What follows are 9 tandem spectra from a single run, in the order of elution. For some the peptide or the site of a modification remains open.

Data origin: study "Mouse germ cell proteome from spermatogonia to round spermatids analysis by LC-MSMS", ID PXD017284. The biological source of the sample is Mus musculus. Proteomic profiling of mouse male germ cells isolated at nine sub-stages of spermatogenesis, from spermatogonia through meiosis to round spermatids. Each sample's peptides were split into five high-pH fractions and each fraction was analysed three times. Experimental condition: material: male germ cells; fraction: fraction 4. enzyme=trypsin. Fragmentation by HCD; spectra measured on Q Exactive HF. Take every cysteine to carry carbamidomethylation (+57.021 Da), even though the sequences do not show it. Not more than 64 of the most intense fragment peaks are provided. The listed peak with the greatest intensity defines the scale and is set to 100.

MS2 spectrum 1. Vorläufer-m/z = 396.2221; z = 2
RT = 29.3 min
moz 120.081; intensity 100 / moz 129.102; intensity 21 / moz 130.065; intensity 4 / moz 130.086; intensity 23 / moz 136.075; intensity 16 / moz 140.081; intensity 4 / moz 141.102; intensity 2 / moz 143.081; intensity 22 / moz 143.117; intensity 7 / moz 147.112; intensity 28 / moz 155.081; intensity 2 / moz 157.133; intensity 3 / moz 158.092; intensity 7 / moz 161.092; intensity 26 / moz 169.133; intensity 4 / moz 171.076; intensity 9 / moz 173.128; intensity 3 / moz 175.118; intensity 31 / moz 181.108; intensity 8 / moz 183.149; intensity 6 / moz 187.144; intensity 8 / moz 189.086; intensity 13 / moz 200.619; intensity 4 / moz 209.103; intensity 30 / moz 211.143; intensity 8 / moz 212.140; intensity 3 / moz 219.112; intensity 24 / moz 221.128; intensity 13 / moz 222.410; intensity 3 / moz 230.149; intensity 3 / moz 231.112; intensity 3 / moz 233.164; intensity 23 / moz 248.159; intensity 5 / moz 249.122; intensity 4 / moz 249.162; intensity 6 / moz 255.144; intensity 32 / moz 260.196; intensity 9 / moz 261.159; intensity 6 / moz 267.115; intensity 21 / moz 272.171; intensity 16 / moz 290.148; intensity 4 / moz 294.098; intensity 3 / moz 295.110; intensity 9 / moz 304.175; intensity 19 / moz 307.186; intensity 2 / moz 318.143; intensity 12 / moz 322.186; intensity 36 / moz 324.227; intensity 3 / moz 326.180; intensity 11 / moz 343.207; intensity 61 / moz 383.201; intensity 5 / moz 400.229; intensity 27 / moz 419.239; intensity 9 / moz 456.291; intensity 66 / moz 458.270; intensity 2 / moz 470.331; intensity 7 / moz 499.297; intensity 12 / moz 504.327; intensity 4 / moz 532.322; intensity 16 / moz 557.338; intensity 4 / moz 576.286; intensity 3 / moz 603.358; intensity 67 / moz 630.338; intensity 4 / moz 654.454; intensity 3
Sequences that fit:
1. STFIAPR	very strong
Elemental formula: C36H58N10O10; Monoisotopic mass: 790.4337 Da; Bonds covered: 5 of 6; Species: Mus musculus
Ion assignments: {"120.081": "imm F", "603.358": "y5", "456.291": "y4", "343.207": "y3", "255.144": "y2-NH3", "175.118": "y1", "161.092": "a2", "233.164": "internal-FI-CO", "272.171": "y2", "189.086": "b2", "221.128": "internal-TF-CO", "318.143": "b3-H2O", "326.180": "y3-NH3", "171.076": "b2-H2O", "158.092": "y1-NH3", "261.159": "internal-FI", "249.122": "internal-TF", "231.112": "internal-TF-H2O"}
Probably mixed in: HAIPIIK/2 at m/z 396.26, with y1 147.112, b2 209.103, y2 260.196, b3 322.186, b4 419.239, y4 470.331, b5 532.322, y6 654.454

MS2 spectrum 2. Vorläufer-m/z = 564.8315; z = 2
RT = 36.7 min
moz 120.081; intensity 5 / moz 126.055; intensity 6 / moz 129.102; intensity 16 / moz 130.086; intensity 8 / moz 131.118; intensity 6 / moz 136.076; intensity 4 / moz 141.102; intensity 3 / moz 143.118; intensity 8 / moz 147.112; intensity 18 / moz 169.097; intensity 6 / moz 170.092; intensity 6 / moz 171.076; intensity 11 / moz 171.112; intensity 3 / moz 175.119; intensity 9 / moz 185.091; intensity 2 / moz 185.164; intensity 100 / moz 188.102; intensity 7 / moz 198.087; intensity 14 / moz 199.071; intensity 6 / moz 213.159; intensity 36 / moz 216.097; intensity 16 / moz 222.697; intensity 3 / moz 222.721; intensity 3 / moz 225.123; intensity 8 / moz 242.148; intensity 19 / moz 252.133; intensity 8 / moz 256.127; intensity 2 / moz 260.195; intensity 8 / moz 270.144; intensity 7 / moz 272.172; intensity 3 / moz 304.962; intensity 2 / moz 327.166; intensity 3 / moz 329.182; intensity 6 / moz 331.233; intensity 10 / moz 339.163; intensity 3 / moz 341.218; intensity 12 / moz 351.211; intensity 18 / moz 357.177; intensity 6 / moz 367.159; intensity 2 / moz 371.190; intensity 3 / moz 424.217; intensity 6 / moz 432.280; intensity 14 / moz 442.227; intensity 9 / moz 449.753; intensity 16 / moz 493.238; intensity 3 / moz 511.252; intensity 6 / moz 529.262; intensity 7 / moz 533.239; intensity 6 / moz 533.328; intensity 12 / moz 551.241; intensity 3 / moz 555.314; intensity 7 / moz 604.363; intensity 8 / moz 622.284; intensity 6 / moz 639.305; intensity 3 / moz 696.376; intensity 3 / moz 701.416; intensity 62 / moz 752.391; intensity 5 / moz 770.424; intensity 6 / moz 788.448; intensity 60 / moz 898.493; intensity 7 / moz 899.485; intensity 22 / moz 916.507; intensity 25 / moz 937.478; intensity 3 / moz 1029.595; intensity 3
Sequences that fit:
1. VLQSPATTALK	very strong
Elemental formula: C50H89N13O16; Monoisotopic mass: 1127.6550 Da; Bonds covered: 10 of 10; Species: Mus musculus
Ion assignments: {"185.164": "a2", "701.416": "y7", "788.448": "y8", "213.159": "b2", "916.507": "y9", "899.485": "y9-NH3", "242.148": "internal-LQ", "147.112": "y1", "351.211": "y7²⁺", "129.102": "y1-H2O", "216.097": "internal-QS", "449.753": "y9-H2O²⁺", "432.280": "y4", "198.087": "internal-QS-H2O", "533.328": "y5", "341.218": "b3", "331.233": "y3", "442.227": "internal-PATTA", "130.086": "y1-NH3", "252.133": "internal-PAT-H2O", "604.363": "y6", "260.195": "y2", "270.144": "internal-PAT", "188.102": "internal-QS-CO", "898.493": "y9-H2O", "555.314": "internal-PATTAL", "169.097": "internal-PA", "357.177": "internal-SPAT", "329.182": "internal-LQS", "141.102": "internal-PA-CO", "371.190": "internal-PATT", "1029.595": "y10", "185.091": "internal-SP", "256.127": "internal-SPA"}

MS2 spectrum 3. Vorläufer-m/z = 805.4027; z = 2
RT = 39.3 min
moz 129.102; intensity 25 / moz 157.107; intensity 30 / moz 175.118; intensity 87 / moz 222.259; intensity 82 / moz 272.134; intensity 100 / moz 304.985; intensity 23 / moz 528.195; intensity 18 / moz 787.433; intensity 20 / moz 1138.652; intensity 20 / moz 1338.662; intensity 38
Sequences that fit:
1. RDPVPFPSGSSGPGPR	weak
Ion assignments: {"272.134": "b2", "175.118": "y1", "1338.662": "b14", "157.107": "y1-H2O"}

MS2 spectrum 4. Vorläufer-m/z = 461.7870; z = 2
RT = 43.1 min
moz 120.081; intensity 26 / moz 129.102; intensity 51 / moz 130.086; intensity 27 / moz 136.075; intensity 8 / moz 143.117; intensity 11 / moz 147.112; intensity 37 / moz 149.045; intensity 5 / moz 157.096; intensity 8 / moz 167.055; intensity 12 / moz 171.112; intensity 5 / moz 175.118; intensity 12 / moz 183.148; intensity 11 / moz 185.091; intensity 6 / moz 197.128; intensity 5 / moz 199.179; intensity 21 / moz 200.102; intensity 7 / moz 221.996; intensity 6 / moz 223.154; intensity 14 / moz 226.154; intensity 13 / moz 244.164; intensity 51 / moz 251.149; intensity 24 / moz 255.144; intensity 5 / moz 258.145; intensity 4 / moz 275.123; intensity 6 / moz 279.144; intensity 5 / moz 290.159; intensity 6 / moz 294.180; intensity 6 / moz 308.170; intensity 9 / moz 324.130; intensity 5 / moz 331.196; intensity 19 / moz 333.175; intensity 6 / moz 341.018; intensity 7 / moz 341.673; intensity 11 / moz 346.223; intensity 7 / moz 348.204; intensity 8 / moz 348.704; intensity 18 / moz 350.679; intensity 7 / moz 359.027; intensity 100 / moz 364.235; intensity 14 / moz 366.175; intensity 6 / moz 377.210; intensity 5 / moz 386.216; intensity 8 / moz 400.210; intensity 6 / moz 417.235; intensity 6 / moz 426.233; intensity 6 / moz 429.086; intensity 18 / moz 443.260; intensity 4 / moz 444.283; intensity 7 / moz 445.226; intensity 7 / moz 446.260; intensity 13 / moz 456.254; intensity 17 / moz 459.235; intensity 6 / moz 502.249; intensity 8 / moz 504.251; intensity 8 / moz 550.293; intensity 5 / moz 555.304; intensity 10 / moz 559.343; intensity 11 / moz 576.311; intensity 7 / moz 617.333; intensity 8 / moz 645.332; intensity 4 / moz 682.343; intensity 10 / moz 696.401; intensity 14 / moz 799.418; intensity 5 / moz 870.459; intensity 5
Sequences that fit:
1. LIHLLGEK	moderate
2. ILHILGEK	very weak
These differ only by I and L, which have the same mass.
Ion assignments (top candidate): {"129.102": "y1-H2O", "147.112": "y1", "130.086": "y1-NH3", "199.179": "a2", "348.704": "y6²⁺", "696.401": "y6", "364.235": "b3", "446.260": "y4", "559.343": "y5", "346.223": "b3-H2O", "333.175": "y3", "258.145": "y2-H2O"}
Probably mixed in: GIHHGPTVAQPIHLDSAQLSPK/5 at m/z 461.45, with b2 171.112, y2 244.164, b3 308.170, y3 331.196, y4 444.283, b4 445.226, b5 502.249, b8 799.418, b9 870.459

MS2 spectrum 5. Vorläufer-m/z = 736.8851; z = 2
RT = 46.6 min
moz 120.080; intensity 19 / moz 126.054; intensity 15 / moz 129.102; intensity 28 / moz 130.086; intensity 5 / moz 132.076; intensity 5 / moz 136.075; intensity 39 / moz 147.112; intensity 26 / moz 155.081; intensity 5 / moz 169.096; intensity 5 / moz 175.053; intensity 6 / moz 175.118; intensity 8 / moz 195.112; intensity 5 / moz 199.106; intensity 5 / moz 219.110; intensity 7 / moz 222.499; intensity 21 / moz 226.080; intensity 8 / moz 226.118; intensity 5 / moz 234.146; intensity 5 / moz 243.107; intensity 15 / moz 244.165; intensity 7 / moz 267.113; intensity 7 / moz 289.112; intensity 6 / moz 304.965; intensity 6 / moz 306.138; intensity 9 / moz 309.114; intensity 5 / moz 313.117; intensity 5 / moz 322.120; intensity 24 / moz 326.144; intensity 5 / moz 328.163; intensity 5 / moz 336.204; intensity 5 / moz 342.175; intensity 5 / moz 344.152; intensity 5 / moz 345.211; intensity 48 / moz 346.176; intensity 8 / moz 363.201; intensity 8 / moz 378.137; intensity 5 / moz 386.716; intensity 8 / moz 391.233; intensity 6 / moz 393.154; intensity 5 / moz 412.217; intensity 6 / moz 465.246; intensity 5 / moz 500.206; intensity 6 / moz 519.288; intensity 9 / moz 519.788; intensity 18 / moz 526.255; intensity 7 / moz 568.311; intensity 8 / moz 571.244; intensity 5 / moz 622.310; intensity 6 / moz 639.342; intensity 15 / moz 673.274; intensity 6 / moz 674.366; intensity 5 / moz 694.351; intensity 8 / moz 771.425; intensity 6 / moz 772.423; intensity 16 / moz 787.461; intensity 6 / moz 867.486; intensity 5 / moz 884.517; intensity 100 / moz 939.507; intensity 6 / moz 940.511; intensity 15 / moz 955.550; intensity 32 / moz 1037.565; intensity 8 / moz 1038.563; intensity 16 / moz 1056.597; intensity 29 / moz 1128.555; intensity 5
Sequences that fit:
1. SSNQTAPSLNNIVK	strong
Elemental formula: C61H105N19O23; Monoisotopic mass: 1471.7631 Da; Bonds covered: 6 of 13; Species: Mus musculus
Ion assignments: {"884.517": "y8", "955.550": "y9", "1056.597": "y10", "129.102": "y1-H2O", "147.112": "y1", "639.342": "internal-PSLNNI", "526.255": "internal-PSLNN", "412.217": "internal-PSLN", "787.461": "y7", "500.206": "b5-H2O", "289.112": "b3", "130.086": "y1-NH3", "326.144": "internal-NQT-H2O", "344.152": "internal-NQT", "571.244": "b6-H2O", "342.175": "internal-LNN", "867.486": "y8-NH3"}

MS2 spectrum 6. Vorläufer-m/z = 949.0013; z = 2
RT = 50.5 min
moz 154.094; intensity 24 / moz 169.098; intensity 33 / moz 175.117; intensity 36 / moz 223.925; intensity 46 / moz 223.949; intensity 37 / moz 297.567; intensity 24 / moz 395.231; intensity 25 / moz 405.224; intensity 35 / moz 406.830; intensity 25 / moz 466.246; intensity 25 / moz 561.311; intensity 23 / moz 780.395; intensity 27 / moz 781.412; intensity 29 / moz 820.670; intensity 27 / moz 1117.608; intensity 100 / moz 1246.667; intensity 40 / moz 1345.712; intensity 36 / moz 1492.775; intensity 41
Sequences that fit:
1. APVHFVEPLSPTGVPGHR	strong
Elemental formula: C87H133N25O23; Monoisotopic mass: 1896.0006 Da; Bonds covered: 7 of 17; Species: Mus musculus
Ion assignments: {"1117.608": "y11", "1492.775": "y14", "1246.667": "y12", "175.117": "y1", "1345.712": "y13", "405.224": "b4", "169.098": "b2", "780.395": "b7", "466.246": "y4"}

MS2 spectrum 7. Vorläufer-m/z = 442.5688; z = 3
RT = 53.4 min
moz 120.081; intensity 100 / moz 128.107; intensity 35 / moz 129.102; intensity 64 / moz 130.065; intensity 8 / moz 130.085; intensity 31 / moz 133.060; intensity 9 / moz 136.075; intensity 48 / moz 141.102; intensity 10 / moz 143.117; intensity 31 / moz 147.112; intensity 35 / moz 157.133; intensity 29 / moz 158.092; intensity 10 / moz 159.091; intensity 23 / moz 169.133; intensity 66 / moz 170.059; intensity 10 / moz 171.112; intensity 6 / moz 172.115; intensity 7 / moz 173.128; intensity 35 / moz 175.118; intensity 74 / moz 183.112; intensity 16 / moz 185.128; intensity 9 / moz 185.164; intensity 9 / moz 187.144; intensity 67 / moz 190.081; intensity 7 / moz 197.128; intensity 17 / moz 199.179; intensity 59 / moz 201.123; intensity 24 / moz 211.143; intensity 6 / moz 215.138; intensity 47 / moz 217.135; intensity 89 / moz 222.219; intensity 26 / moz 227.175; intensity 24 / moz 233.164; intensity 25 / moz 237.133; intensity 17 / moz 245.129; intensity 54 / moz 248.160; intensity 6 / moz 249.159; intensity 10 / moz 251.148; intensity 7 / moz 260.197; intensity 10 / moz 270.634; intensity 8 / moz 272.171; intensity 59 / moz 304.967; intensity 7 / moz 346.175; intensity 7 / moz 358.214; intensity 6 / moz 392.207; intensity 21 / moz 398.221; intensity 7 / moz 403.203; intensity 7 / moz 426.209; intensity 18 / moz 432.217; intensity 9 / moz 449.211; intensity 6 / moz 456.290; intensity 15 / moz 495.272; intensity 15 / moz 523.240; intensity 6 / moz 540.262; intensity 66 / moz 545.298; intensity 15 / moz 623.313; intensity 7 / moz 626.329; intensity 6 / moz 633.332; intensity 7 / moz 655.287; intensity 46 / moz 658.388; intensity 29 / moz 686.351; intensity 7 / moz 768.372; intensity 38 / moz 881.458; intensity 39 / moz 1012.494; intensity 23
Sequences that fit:
1. VTLMLLDHNNR	very strong
Elemental formula: C56H96N18O17S; Monoisotopic mass: 1324.6922 Da; Bonds covered: 8 of 10; Species: Mus musculus
Ion assignments: {"175.118": "y1", "540.262": "y4", "655.287": "y5", "881.458": "y7", "768.372": "y6", "173.128": "a2", "201.123": "b2", "1012.494": "y8", "183.112": "b2-H2O", "158.092": "y1-NH3", "270.634": "y4²⁺", "403.203": "y3", "523.240": "y4-NH3", "358.214": "internal-LML"}

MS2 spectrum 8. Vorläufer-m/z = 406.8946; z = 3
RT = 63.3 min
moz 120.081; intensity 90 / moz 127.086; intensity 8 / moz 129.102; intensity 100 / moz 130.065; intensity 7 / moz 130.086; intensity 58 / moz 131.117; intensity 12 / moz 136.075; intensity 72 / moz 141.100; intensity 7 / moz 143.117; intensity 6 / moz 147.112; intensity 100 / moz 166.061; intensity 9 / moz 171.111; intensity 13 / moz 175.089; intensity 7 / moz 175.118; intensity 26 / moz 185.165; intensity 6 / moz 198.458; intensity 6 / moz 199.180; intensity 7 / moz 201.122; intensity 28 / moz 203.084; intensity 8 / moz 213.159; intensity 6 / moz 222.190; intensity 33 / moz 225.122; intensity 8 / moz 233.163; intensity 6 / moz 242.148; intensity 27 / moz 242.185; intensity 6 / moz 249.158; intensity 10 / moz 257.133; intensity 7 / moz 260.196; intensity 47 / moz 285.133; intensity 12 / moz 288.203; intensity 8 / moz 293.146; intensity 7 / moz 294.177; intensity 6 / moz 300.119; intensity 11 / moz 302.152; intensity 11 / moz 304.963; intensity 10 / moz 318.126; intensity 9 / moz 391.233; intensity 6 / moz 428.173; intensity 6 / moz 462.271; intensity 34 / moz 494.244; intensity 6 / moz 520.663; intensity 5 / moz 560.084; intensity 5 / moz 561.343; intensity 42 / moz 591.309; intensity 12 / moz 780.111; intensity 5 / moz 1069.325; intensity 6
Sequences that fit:
1. IQTDTVVAMLK	very strong
Elemental formula: C53H95N13O17S; Monoisotopic mass: 1217.6690 Da; Bonds covered: 6 of 10; Species: Mus musculus
Ion assignments: {"147.112": "y1", "129.102": "y1-H2O", "130.086": "y1-NH3", "260.196": "y2", "561.343": "y5", "462.271": "y4", "242.148": "b2", "302.152": "internal-VAM", "300.119": "internal-TDT-H2O", "318.126": "internal-TDT", "225.122": "b2-NH3", "391.233": "y3", "242.185": "y2-H2O"}

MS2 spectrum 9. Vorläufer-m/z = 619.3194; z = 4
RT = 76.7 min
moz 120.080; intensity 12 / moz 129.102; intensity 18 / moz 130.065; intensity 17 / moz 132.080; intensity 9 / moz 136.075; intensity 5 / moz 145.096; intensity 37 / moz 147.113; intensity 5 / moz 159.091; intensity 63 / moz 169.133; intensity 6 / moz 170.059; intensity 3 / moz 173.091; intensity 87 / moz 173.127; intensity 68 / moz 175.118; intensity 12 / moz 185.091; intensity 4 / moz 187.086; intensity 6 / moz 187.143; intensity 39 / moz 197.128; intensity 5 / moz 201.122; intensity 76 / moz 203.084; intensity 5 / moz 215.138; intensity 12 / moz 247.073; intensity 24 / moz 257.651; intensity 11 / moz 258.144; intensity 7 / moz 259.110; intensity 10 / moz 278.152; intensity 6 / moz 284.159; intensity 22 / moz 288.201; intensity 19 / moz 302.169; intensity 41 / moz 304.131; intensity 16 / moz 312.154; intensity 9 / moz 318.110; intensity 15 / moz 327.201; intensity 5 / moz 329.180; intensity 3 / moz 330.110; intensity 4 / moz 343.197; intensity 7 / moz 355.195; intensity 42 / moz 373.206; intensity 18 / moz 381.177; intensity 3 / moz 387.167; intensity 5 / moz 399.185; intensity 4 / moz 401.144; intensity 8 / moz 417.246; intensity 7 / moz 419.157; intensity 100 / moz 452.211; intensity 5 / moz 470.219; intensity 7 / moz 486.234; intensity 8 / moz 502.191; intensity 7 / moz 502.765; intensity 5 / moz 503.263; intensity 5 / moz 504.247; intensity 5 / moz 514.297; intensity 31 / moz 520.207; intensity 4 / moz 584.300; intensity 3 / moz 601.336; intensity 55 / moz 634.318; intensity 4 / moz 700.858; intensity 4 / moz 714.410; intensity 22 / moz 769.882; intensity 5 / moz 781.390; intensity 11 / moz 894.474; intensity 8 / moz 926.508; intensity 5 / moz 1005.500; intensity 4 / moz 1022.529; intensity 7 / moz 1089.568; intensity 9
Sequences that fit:
1. KIEAFLSHYPVDSSWISPELR	strong
Elemental formula: C115H172N28O33; Monoisotopic mass: 2473.2642 Da; Bonds covered: 9 of 20
Ion assignments: {"159.091": "imm W", "601.336": "y5", "514.297": "y4", "714.410": "y6", "288.201": "y2", "120.080": "imm F", "175.118": "y1", "257.651": "y4²⁺", "1089.568": "b9", "312.154": "internal-PVD", "343.197": "b6-NH3²⁺", "417.246": "y3", "136.075": "imm Y", "926.508": "b8", "399.185": "internal-PVDS", "700.858": "b12²⁺", "584.300": "y5-NH3"}